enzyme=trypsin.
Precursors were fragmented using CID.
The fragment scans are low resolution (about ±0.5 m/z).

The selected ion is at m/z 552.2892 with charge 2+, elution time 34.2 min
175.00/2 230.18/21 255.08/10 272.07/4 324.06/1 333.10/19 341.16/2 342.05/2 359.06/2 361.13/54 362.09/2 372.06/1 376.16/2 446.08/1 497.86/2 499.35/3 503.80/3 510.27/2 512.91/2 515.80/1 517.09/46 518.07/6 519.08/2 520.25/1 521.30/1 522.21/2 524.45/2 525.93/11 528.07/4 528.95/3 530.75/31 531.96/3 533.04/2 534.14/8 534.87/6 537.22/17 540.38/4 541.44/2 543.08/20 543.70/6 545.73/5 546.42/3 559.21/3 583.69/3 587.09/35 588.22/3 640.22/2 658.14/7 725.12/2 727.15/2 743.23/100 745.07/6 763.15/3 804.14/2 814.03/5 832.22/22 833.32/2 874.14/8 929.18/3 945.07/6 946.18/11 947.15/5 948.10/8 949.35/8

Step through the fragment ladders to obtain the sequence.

The neutral mass of the precursor (m/z 552.2892, 2+) is 1102.564 Da.

y series, read from the C-terminus, beginning at water plus a proton (19.018):
y1 175.00: +155.98 = R
y2 272.07: +97.07 = P
y3 359.06: +86.99 = S
y5 517.09: +158.03 = possibly A + S, or G + T
y7 743.23: +226.14 = possibly E + P, or L/I + L/I
Spacing between the final y ion and MH+: 360.34 = M with the terminal +229.16

Series: b; read from: N-terminus; start: a proton (1.007):
b1 361.13: +360.12 = M with the terminal +229.16
b3 587.09: +225.96 = possibly E + P, or L/I + L/I
b4 658.14: +71.05 = A
b5 745.07: +86.93 = S
b6 832.22: +87.15 = S
b7 929.18: +96.96 = P
Step from the last b ion to MH+ less water: 156.38 = R

Result: [TMT6plex]-M<225.96>ASSPR, incomplete where a mass is shown.

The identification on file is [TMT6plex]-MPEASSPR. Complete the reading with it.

PE weighs 226.095, for the gap of 225.96.
Total: 1102.564 Da calculated, 1102.564 Da from the precursor.

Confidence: 99%
Fragment annotation:
* 175.00 = y1
* 272.07 = y2
* 359.06 = y3
* 517.09 = y5
* 743.23 = y7
* 361.13 = b1
* 587.09 = b3
* 658.14 = b4
* 745.07 = b5
* 832.22 = b6
* 929.18 = b7
* 255.08 = y2-NH3
* 725.12 = y7-H2O
* 640.22 = b4-H2O
* 727.15 = b5-H2O
* 333.10 = a1
* 559.21 = a3
* 543.08 = prec-H2O 2+
* 362.09 = b1 isotope
* 518.07 = y5 isotope
* 588.22 = b3 isotope
* 833.32 = b6 isotope